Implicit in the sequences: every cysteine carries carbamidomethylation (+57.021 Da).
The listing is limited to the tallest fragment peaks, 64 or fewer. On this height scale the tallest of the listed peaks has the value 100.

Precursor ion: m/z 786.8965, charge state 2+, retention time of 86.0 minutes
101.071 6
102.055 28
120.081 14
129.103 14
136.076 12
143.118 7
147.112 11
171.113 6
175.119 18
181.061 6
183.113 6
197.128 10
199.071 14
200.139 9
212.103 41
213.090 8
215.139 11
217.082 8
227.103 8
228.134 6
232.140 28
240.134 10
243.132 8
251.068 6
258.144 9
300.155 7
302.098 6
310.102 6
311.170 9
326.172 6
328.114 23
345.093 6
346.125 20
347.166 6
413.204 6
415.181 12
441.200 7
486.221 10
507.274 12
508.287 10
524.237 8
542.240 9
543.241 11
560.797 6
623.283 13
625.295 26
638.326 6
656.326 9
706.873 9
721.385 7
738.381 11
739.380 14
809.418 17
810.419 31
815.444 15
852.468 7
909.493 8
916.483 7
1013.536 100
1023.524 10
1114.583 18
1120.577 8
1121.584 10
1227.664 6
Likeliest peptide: ESELTPTGANLLDGR
Confidence: 99%
Modifications: none; Precursor error: -0.4 ppm; Explained intensity: 38%; Backbone bonds with an ion: 8 of 14; Protein's organism: Chlorella vulgaris; Observed mass: 1571.778 Da; Residues whose order the peaks leave open: E1-S2, T7-L12
Peaks accounted for:
175.119,y1
232.140,y2
347.166,y3
916.483,y9
1013.536,y10
507.274,y10²⁺
1114.583,y11
1227.664,y12
217.082,b2
346.125,b3
199.071,b2-H2O
328.114,b3-H2O
441.200,b4-H2O
542.240,b5-H2O
102.055,a1
300.155,int. TPT

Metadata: Sample: Chlorella vulgaris. The study compares protein extraction from the green alga Chlorella vulgaris by classical microwave treatment and by a self-developed spark discharge (plasma), and looks at protein modifications to judge which method is gentler. Proteins were recovered from the supernatant and the pellet, processed either directly after treatment or after 2 h incubation on ice. Sample conditions: material: whole cells; treatment: spark discharge; extract: pellet; time: directly processed. Proteolysis was carried out with trypsin. Data were collected with HCD fragmentation on Q Exactive.